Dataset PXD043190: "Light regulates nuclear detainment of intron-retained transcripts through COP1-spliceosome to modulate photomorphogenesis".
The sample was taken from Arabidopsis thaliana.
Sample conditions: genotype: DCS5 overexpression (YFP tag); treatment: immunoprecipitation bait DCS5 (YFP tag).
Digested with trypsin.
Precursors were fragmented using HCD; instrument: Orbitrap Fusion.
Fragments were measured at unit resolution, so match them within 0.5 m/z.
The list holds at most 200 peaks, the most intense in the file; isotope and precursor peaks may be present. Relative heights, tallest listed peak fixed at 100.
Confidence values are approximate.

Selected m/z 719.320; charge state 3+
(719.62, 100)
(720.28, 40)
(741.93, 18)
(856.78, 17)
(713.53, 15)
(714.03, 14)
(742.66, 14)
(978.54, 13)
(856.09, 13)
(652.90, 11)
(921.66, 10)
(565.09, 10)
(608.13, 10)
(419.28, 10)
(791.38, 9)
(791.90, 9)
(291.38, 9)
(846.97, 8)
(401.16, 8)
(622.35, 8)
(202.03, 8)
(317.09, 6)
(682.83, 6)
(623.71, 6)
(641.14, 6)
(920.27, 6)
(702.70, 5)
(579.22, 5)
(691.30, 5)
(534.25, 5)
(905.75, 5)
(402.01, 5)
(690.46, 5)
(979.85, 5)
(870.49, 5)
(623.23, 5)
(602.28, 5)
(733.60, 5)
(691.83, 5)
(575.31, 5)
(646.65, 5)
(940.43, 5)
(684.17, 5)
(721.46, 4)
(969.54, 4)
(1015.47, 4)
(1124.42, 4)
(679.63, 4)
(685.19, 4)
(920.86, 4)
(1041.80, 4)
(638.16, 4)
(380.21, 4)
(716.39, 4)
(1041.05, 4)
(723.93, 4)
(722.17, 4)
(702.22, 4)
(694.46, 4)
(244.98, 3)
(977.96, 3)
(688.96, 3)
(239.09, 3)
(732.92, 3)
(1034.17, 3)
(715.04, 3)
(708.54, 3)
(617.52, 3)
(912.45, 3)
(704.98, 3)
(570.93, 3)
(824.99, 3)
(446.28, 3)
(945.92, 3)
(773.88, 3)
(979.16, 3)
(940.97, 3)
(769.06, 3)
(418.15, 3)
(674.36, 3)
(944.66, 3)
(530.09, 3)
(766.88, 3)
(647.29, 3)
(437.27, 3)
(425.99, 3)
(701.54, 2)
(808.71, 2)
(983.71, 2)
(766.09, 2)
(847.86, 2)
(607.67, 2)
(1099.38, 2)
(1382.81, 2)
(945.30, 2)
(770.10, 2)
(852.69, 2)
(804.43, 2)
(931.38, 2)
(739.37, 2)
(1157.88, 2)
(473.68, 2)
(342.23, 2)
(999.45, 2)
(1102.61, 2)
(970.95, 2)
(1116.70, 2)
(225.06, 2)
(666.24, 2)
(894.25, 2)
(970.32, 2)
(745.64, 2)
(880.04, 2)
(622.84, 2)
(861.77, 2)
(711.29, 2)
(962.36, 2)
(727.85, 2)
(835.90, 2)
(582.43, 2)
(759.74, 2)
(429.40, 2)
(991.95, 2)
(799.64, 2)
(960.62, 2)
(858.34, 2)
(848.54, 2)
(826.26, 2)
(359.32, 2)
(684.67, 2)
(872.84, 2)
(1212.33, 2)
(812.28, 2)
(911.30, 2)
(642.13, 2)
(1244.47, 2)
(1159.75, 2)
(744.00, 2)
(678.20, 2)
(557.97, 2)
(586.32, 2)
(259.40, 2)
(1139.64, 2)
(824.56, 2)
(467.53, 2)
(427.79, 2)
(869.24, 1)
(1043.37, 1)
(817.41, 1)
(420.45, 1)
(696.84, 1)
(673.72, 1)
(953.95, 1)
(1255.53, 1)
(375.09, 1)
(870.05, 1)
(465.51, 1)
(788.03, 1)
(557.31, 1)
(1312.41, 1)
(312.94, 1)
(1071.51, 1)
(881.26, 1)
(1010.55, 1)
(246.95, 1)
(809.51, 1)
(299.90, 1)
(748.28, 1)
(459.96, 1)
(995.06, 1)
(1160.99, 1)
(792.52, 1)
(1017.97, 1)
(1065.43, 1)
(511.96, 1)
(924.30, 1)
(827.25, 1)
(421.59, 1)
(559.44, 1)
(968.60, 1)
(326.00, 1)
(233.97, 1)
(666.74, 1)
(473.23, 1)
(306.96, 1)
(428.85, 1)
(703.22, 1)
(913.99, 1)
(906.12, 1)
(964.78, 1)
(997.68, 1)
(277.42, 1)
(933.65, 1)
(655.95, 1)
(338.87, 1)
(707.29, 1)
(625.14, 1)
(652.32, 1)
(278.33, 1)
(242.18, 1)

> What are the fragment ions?
y3 +GSK (291.38), y4 +Q (419.28), y5 +D (534.25), y7 +PA (702.22), y9 +RS (945.30), y11²⁺ +PD (579.22), y12 +S (1244.47), y13²⁺ +H (691.30), y14²⁺ +T (741.93), y15²⁺ +V (791.38), y16²⁺ +E (856.09), y17²⁺ +E (920.27), y18²⁺ +D (977.96), b2 +SN (202.03), b3 +D (317.09), b4 +E (446.28), b5 +E (575.31), b6 +V (674.36), b8 +TH (912.45), b9 +S (999.45), b13²⁺ (727.85), b17²⁺ (933.65), parent-H2O³⁺ (713.53), y4 13C (420.45)

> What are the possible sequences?
SNDEEVTHSPDRSPADQGSK, 99%

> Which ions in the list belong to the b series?
b2, b3, b4, b5, b6, b8, b9, b13 and b17.

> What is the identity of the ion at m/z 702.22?
m/z 702.22, ion y7, the last 7 residues (PADQGSK), charge 1+.

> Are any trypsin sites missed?
n = 1; after R12.